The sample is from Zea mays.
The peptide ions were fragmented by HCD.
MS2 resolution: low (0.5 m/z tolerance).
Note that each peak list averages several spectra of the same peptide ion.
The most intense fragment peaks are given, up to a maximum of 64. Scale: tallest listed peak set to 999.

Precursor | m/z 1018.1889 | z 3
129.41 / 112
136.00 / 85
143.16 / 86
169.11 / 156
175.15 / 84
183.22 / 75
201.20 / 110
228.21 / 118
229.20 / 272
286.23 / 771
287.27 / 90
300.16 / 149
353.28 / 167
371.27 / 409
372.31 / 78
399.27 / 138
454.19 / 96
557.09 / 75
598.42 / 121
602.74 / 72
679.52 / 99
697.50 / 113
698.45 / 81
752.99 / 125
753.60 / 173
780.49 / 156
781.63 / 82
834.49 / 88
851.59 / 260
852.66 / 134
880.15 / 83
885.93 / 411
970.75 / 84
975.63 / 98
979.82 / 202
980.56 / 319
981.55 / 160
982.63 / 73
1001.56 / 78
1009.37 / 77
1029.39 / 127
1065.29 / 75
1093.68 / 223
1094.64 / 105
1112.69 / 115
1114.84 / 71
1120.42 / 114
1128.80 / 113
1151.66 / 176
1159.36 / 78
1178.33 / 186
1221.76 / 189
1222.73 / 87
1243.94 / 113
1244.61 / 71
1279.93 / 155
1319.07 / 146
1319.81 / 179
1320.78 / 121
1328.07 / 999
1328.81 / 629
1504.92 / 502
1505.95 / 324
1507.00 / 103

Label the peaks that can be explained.
m/z 679.52: y5
m/z 780.49: y6
m/z 851.59: y7
m/z 980.56: y8
m/z 1093.68: y9
m/z 1221.76: y10
m/z 1320.78: y11
m/z 1504.92: y13
m/z 979.82: y17++
m/z 1029.39: y18++
m/z 1128.80: y20++
m/z 1178.33: y21++
m/z 1243.94: y22++
m/z 1328.07: y24++
m/z 885.93: y24+++
m/z 229.20: b2
m/z 286.23: b3
m/z 399.27: b4
m/z 1319.81: b13
m/z 834.49: y7-NH3
m/z 970.75: y17-H2O++
m/z 201.20: a2
m/z 371.27: a4
m/z 752.99: y13++ or y20+++
m/z 781.63: y6 isotope
m/z 852.66: y7 isotope
m/z 981.55: y8 isotope
m/z 1094.64: y9 isotope
m/z 1222.73: y10 isotope
m/z 1505.95: y13 isotope

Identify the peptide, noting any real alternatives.
LDGLPAMVQAVHSNDPSVQLEATTQFRK (99%)

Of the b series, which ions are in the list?
b2, b3, b4 and b13.

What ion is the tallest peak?
The signal at m/z 1328.07 corresponds to y24++, namely the last 24 residues (PAMVQAVHSNDPSVQLEATTQFRK), charge 2+.

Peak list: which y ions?
y5, y6, y7, y8, y9, y10, y11, y13, y17, y18, y20, y21, y22 and y24.

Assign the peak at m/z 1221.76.
The peak at m/z 1221.76 is the ion y10, which here means the last 10 residues (QLEATTQFRK), charge 1+.